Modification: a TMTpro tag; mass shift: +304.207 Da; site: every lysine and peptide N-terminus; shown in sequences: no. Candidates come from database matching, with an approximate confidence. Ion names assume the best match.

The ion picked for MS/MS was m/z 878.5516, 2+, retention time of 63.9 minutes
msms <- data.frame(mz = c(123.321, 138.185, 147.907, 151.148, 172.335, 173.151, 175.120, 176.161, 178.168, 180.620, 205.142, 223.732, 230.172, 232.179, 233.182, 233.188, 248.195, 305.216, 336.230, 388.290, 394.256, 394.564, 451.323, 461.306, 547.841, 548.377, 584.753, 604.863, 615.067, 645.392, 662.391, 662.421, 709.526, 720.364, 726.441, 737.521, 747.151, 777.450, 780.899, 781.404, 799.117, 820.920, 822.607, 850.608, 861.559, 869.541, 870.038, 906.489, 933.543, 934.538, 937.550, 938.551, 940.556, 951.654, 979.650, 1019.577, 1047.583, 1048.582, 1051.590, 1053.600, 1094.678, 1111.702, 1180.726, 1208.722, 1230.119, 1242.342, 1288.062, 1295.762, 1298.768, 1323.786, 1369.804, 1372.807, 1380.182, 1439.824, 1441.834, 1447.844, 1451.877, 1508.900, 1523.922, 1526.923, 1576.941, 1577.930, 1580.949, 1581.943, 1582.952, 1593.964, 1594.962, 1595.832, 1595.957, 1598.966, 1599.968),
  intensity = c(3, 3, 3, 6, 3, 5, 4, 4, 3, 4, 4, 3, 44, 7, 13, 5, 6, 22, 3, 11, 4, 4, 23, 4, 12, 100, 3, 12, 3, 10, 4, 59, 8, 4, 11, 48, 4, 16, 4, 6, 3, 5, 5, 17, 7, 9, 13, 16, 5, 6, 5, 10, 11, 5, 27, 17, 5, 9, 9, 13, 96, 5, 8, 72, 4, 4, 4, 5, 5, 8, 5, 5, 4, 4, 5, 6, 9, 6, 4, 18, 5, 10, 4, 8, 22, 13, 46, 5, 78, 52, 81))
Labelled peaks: y1 at 451.323; y2 at 548.377; y3 at 662.421; y4 at 777.450; y5 at 906.489; y6 at 1019.577; b1 at 737.521; b2 at 850.608; b3 at 979.650; b4 at 1094.678; b4^2 at 547.841; b5 at 1208.722; b5^2 at 604.863; y3-NH3 at 645.392; a1 at 709.526; a2 at 822.607; a3 at 951.654; a5 at 1180.726; prec-H2O^2 at 869.541; prec-NH3^2 at 870.038; intact tag at 305.216
What it could be: {"KLEDNPK": 0.99}
Modifications: only the fixed ones
Elemental formula: C60[13C]21H137N13[15N]6O22
Calculated monoisotopic mass: 1755.0712 Da
Intensity explained: 46%
Bonds covered: 6 of 6
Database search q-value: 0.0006
Source protein: Elongation factor 1-alpha 2 (Eef1a2, P62631)
Location: 386-392
Protein's organism: Mus musculus
Order not fixed by the main ion series: none

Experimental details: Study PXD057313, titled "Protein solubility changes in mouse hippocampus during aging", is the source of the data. The sample was obtained from Mus musculus. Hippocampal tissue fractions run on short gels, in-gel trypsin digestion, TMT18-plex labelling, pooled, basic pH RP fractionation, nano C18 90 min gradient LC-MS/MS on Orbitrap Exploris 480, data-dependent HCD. Experimental condition: run type: fraction series; material: hippocampus; fraction: 1. The peptides come from proteins digested with trypsin. Instrument = Orbitrap Exploris 480; fragmentation = HCD.